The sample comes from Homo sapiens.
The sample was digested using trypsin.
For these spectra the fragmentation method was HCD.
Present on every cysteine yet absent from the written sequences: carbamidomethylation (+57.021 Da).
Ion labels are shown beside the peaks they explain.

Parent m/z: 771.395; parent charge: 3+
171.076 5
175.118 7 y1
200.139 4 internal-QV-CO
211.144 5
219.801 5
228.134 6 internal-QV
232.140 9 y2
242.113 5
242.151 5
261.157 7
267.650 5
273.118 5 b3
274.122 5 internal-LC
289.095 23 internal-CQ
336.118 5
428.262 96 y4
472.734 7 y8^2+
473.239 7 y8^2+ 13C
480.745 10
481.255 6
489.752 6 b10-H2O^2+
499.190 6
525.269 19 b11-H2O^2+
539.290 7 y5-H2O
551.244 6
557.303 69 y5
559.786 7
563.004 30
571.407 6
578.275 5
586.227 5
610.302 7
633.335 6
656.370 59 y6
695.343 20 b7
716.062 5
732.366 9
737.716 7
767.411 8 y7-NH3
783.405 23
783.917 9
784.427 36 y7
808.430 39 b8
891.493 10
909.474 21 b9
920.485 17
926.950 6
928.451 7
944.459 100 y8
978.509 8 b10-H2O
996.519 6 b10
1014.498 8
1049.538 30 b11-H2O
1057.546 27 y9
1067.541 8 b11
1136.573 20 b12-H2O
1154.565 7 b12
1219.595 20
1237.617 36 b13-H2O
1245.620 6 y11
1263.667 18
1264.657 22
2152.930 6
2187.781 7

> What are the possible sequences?
(+43.01)-GTAITHALTSASTLCQVEPVGR
Conf.: 0.99
Other candidates: -

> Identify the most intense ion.
Identity of m/z 944.459: y8 - the last 8 residues (CQVEPVGR), charge 1+.